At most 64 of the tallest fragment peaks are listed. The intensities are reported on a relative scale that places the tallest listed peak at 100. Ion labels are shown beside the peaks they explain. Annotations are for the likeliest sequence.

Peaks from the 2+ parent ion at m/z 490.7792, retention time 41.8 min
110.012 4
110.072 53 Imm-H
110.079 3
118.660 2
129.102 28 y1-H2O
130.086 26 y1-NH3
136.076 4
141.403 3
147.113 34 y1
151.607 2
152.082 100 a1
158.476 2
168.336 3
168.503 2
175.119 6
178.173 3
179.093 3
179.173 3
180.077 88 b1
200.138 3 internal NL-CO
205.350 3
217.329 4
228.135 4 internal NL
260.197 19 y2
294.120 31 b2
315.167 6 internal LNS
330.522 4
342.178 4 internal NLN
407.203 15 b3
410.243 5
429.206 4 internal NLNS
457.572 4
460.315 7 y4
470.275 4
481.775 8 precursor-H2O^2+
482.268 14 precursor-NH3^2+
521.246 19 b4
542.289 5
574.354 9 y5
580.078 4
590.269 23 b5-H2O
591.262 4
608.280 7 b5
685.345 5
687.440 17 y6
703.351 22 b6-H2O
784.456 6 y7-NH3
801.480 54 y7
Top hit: [Acetyl]-HNLNSLIK
Assignment confidence: 0.99
Modifications: acetylation on the N-terminus | Chemical formula: C43H73N13O13 | Calculated mass: 979.5451 Da | Error: -1.3 ppm | Taxon: Homo sapiens | Residues the ladder does not order: none

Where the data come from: This sample is of Homo sapiens origin. Protease for the digest: trypsin. Spectra were acquired by HCD fragmentation.